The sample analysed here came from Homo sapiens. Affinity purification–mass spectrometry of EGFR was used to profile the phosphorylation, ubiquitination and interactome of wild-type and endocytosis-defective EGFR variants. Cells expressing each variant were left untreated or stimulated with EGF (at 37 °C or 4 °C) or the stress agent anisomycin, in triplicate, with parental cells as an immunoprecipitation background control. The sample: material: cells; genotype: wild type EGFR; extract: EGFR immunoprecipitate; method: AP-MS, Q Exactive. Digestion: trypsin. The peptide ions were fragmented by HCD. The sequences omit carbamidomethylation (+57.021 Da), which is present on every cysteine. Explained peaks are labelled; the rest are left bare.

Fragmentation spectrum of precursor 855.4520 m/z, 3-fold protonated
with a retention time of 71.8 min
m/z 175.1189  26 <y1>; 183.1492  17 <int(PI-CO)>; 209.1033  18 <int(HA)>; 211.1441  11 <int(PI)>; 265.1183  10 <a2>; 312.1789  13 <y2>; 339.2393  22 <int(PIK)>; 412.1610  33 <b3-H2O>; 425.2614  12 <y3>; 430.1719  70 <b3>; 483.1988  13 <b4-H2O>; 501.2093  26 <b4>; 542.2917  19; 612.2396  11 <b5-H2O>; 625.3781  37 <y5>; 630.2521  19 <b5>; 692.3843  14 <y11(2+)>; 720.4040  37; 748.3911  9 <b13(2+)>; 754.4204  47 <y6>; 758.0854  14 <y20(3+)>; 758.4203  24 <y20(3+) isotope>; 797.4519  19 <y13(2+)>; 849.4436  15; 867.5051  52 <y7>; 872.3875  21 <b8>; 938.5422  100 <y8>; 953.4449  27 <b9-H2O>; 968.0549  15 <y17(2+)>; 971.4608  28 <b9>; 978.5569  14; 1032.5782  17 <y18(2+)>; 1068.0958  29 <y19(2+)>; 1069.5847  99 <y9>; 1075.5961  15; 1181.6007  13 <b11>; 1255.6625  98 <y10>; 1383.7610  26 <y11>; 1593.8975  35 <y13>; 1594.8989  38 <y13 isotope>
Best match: EYHAEGGKVPIKWMALESILHR
Estimated probability: 99%
Modified residues: none | Chemical formula: C117H182N32O31S | Monoisotopic mass: 2563.3369 Da | Explained intensity: 91% | Bond coverage: 16 of 21 | Taxon: Homo sapiens | Measured neutral mass: 2563.334 Da | Residues whose order the peaks leave open: E1-Y2, G6-K8, P10-I11, S18-I19